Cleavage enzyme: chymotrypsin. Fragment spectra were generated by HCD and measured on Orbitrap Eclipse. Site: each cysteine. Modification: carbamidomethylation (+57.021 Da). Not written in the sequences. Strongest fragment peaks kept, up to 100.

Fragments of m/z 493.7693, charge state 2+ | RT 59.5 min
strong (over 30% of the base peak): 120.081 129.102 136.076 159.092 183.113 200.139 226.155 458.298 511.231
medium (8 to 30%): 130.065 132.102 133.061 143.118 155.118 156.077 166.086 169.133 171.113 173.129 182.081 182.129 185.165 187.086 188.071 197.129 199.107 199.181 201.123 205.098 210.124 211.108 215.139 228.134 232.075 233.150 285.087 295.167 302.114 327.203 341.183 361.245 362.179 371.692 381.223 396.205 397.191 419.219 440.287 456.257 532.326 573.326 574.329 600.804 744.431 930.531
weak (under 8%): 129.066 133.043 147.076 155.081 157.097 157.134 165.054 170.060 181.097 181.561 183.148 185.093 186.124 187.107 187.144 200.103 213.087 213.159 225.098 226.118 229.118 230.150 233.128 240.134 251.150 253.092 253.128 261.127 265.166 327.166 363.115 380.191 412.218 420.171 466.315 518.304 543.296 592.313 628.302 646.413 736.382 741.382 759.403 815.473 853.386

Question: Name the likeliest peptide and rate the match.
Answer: QVWDPKTL - firm

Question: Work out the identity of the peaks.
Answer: y1 132.102 | immonium W 159.092 | a2 200.139 | b2-H2O 210.124 | b2-NH3 211.108 | y2-H2O 215.139 | b2 228.134 | y2 233.150 | internal PKT 327.203 | internal DPK 341.183 | y3 361.245 | y6-NH3++ 371.692 | b3-H2O 396.205 | b3-NH3 397.191 | b7-H2O++ 419.219 | y4-H2O 440.287 | y4 458.298 | b4-H2O 511.231 | y5 573.326 | b6-H2O 736.382 | y6 759.403

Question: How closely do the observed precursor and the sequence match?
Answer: The theoretical m/z is 493.7689, which gives an error of +0.8 ppm.